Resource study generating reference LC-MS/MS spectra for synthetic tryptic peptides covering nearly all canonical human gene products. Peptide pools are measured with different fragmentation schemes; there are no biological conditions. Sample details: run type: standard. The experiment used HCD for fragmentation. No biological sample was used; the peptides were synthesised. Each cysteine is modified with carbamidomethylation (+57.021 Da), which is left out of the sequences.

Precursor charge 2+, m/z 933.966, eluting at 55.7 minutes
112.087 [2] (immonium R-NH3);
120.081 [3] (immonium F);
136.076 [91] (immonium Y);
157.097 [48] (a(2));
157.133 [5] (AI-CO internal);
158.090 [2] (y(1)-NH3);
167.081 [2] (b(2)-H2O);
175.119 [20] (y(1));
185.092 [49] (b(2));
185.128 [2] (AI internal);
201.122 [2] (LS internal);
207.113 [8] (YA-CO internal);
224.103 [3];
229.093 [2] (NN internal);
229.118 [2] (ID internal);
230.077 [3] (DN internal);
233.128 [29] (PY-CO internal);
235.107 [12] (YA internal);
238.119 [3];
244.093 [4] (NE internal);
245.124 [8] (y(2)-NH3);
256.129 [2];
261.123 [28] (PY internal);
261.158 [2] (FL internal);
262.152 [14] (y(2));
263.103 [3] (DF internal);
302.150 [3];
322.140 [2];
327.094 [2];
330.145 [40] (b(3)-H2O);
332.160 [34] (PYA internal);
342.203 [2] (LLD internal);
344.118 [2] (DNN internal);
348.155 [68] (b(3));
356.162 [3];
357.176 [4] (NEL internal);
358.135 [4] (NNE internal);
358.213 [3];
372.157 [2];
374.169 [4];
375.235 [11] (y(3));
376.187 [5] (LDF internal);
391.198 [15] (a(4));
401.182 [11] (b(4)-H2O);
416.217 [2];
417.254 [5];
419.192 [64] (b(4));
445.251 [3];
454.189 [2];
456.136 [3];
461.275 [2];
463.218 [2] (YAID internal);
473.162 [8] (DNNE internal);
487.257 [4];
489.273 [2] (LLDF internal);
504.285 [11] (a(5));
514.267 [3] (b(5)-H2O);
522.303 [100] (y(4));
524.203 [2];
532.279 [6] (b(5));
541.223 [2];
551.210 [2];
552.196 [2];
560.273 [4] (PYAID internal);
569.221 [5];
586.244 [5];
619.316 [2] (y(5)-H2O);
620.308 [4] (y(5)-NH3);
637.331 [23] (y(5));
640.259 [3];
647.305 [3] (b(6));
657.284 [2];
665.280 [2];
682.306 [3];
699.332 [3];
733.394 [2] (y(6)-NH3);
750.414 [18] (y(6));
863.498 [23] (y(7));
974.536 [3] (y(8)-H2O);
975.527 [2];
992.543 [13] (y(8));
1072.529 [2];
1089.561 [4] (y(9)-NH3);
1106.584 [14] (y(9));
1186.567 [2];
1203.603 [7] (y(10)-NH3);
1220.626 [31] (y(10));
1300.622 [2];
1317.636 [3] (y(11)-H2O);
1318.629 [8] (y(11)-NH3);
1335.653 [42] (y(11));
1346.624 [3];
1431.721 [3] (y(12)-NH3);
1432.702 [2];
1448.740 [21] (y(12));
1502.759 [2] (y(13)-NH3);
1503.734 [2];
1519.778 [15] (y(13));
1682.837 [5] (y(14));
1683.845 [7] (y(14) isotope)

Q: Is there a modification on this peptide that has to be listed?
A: Negative.

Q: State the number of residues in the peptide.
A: 16 residues long.

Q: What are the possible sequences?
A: SPYAIDNNELLDFLSR
Confidence in the match: 0.99
Other possibilities: n/a

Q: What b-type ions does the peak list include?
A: b2, b3, b4, b5 and b6.

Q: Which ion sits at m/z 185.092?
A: At m/z 185.092 the ion is b(2), which denotes the first 2 residues (SP), charge 1+.

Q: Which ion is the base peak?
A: m/z 522.303, ion y(4), the last 4 residues (FLSR), charge 1+.

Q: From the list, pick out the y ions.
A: y1, y2, y3, y4, y5, y6, y7, y8, y9, y10, y11, y12, y13 and y14.